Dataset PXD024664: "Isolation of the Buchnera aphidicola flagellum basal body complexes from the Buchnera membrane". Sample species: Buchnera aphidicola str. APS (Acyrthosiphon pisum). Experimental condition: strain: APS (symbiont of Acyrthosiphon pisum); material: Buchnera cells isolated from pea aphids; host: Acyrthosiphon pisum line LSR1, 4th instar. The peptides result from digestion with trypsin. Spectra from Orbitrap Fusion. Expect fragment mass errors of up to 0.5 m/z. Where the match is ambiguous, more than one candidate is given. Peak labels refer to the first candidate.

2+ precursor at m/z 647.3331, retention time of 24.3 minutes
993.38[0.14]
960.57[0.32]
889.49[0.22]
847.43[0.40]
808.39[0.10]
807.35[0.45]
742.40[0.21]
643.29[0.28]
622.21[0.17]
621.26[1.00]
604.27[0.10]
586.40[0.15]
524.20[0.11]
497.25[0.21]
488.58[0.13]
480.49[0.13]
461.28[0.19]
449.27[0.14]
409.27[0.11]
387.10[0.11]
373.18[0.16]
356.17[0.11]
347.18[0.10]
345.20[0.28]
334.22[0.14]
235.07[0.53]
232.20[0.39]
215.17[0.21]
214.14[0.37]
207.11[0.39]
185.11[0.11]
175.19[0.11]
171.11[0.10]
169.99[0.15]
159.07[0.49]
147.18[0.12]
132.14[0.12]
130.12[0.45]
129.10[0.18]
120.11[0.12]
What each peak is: 235.07 -> b2, 130.12 -> y1-NH3, 207.11 -> a2, 960.57 -> y10, 643.29 -> y7, 889.49 -> y9, 742.40 -> y8, 129.10 -> y1-H2O, 586.40 -> y6, 449.27 -> y5, 334.22 -> b3, 147.18 -> y1, 120.11 -> imm(F)
Possible sequences: {"SFVAFVGHTGSGK": 0.99}
Modifications: none; Elemental formula: C59H88N16O17; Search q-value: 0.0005; Order not fixed by the main ion series: S1-F2, T9-G12